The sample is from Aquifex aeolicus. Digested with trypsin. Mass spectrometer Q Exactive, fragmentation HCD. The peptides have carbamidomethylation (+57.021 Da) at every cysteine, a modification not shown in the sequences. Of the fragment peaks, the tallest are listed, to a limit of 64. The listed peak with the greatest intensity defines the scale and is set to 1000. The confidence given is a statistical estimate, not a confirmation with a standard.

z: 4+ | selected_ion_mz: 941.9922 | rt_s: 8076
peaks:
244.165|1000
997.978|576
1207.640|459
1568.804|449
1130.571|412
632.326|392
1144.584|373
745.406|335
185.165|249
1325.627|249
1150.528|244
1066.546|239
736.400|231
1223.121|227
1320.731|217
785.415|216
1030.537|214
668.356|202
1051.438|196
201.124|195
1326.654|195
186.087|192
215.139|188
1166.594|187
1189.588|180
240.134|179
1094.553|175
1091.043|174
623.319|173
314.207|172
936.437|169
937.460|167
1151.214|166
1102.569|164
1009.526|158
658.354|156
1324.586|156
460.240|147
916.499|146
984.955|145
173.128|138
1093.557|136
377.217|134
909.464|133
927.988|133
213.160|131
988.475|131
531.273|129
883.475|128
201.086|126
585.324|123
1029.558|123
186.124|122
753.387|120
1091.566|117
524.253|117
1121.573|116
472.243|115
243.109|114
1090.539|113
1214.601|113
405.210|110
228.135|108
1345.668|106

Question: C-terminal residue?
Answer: K = lysine.

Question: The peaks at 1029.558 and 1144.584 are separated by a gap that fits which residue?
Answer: The gap is 115.026, which matches aspartate (D), residue mass 115.027.

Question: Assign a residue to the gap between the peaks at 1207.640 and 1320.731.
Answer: Difference 113.091, in line with leucine or isoleucine (L/I) (residue mass 113.084).

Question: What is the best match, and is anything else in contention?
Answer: VTGFFAIKDDLINAGANYTGKPVEVDGNLITATDPK
How sure: 0.99

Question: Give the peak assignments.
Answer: y2 (244.165), y4 (460.240), y5 (531.273), y6 (632.326), y7 (745.406), y10 (1029.558), y11 (1144.584), y15 (1568.804), y17+++ (585.324), y18++ (927.988), y19++ (1009.526), y20++ (1066.546), y22++ (1130.571), y24++ (1223.121), b2 (201.124), b4 (405.210), b6 (623.319), b7 (736.400), b10 (1094.553), b11 (1207.640), b12 (1320.731), b32+++ (1102.569), y21-NH3++ (1093.557), y22-H2O++ (1121.573), y24-NH3++ (1214.601), b3-H2O (240.134), b19-NH3++ (997.978), b21-NH3++ (1090.539), a2 (173.128), a4 (377.217), int NA (186.087), int GK (186.124), int IT (215.139), int IN (228.135), int NAG (243.109), int IKDD (472.243), b21-NH3++ M+1 (1091.043)

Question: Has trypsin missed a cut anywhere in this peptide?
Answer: 1, located after K8.

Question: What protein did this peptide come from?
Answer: Protease I (pfpI, O66869), residues 118 to 153.